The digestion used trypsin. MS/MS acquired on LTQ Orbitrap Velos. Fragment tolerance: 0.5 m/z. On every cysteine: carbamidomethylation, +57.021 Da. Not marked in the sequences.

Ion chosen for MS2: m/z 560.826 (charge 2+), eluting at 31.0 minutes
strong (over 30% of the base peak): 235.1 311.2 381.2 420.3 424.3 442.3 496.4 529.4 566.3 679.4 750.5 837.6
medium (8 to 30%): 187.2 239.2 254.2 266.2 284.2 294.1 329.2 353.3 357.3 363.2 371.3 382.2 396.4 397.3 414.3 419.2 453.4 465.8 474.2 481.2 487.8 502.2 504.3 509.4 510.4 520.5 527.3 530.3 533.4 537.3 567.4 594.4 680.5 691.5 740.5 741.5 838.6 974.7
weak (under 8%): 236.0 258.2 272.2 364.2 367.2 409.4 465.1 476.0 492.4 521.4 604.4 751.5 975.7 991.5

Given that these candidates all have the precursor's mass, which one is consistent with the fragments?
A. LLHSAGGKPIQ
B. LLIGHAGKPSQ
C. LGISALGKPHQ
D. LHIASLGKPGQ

C

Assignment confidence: 99%
Matched peaks: 266.2 [y2-H2O or b3-H2O], 284.2 [y2 or b3], 353.3 [b4-H2O], 363.2 [y3-H2O], 371.3 [b4], 381.2 [y3], 382.2 [y3 13C], 414.3 [a5], 419.2 [y8++ or b9++], 424.3 [b5-H2O], 442.3 [b5], 476.0 [y9++], 492.4 [y4-NH3], 504.3 [y10++], 509.4 [y4], 510.4 [y4 13C], 537.3 [b6-H2O], 566.3 [y5], 567.4 [y5 13C], 594.4 [b7-H2O], 679.4 [y6], 680.5 [y6 13C], 740.5 [b8], 741.5 [b8 13C], 750.5 [y7], 751.5 [y7 13C], 837.6 [y8 or b9], 974.7 [b10], 975.7 [b10 13C]